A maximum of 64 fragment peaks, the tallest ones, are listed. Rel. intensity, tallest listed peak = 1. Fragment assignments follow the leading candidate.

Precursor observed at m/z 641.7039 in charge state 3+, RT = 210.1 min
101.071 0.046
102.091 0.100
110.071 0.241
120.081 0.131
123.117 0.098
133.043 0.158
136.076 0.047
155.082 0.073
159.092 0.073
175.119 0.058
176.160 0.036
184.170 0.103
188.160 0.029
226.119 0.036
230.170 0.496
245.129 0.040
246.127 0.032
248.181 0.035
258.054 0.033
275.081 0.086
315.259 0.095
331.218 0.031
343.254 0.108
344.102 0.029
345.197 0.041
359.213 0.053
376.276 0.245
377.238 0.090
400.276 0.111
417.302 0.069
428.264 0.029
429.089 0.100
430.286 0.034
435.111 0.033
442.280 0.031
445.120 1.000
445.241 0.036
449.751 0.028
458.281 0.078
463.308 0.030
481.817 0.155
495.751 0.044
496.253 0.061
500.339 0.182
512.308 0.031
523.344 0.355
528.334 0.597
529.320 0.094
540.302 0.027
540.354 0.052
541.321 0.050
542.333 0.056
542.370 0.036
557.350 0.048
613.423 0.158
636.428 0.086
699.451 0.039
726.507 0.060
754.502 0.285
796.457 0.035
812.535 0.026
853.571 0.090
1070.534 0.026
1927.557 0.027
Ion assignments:
m/z 376.276: y1 +K(tmt)
m/z 523.344: y2 +F
m/z 636.428: y3 +I
m/z 796.457: y4 +C(cam)
m/z 1070.534: y6 +C(cam)N
m/z 343.254: b1 +(tmt)-I
m/z 400.276: b2 +G
m/z 528.334: b3 +Q
m/z 754.502: b5 +LL
m/z 853.571: b6 +V
m/z 315.259: a1
m/z 500.339: a3
m/z 726.507: a5
m/z 435.111: int. C(cam)NC(cam)
m/z 101.071: imm. Q
m/z 120.081: imm. F
m/z 133.043: imm. C(cam)
m/z 230.170: intact tag
Shortlist:
1. (tmt)-IGQLLVC(cam)NC(cam)IFK(tmt): high, 99%
Mods: a TMT 6/10/11-plex tag on the N-terminus, carbamidomethylation on C7, carbamidomethylation on C9 and a TMT 6/10/11-plex tag on K12
Molecular formula: C81[13C]8H149N19[15N]2O21S2
Precursor error: +0.6 ppm
Intensity explained: 46%
Bonds covered: 9 of 11
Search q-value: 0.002
Order not fixed by the main ion series: C7-N8

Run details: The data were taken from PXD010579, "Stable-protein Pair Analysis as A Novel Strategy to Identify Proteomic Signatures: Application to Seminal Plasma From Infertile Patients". Material from Homo sapiens was analysed. Conditions of this sample: material: seminal plasma. Digest: trypsin. For these measurements the instrument was LTQ Orbitrap Velos and fragmentation was done by HCD.